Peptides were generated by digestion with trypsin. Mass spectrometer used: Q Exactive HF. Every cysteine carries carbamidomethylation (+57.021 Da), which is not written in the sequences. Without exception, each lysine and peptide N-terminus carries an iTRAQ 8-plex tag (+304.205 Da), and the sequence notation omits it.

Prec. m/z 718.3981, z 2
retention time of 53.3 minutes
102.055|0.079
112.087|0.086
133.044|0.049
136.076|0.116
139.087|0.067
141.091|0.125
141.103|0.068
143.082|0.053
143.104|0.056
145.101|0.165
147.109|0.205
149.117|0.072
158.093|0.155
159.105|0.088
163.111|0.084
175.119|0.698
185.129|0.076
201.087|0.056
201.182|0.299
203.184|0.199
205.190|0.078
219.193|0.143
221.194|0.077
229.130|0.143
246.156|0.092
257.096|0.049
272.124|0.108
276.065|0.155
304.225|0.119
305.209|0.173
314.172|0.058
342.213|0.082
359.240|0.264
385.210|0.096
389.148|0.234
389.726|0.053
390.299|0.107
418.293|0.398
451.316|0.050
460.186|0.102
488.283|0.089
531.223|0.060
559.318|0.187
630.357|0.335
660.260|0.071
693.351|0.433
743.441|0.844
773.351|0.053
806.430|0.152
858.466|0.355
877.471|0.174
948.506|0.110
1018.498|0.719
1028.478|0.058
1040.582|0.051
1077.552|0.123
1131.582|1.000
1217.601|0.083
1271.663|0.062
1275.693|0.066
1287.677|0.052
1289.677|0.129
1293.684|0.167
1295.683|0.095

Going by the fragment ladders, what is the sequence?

Precursor record: m/z 718.3981 | charge 2+ | neutral mass 1434.782 Da.

Reading the y ions from the C-terminus, with water plus a proton (19.018) as the start:
y1 175.119: +156.101 = R
y2 246.156: +71.037 = A
y3 359.240: +113.084 = L/I
y4 488.283: +129.043 = E
y5 559.318: +71.035 = A
y6 630.357: +71.039 = A
y7 743.441: +113.084 = L/I
y8 858.466: +115.025 = D
y9 1018.498: +160.032 = C(+57.02)
Difference between MH+ and the last y ion: 417.29 = L/I with the terminal +304.21

b series | from N-terminus | start H+ (1.007):
b1 418.293: +417.286 = L/I with the terminal +304.21
b3 693.351: +275.058 = tentatively C(+57.02) + D, order unknown
b4 806.430: +113.079 = L/I
b5 877.471: +71.041 = A
b6 948.506: +71.035 = A
b7 1077.552: +129.046 = E
The whole peptide (MH+ - H2O) lies 340.23 above the last b ion, matching an unread stretch

Sequence matched: ICDIAAELAR (theoretical mass 1434.781 Da). Telling L from I takes more than these masses.

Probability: 0.99
Ion assignments:
  175.119 y1 +R
  246.156 y2 +A
  359.240 y3 +L
  488.283 y4 +E
  559.318 y5 +A
  630.357 y6 +A
  743.441 y7 +I
  858.466 y8 +D
  1018.498 y9 +C
  418.293 b1 +I
  693.351 b3 +CD
  806.430 b4 +I
  877.471 b5 +A
  948.506 b6 +A
  1077.552 b7 +E
  158.093 y1-NH3
  229.130 y2-NH3
  342.213 y3-NH3
  390.299 a1
  143.082 internal AA
  185.129 internal IA
  201.087 internal AE
  272.124 internal AAE
  276.065 internal CD
  314.172 internal AEL
  385.210 internal IAAE
  389.148 internal CDI
  460.186 internal CDIA
  102.055 E immonium
  112.087 R-NH3 immonium
  133.044 C(cam) immonium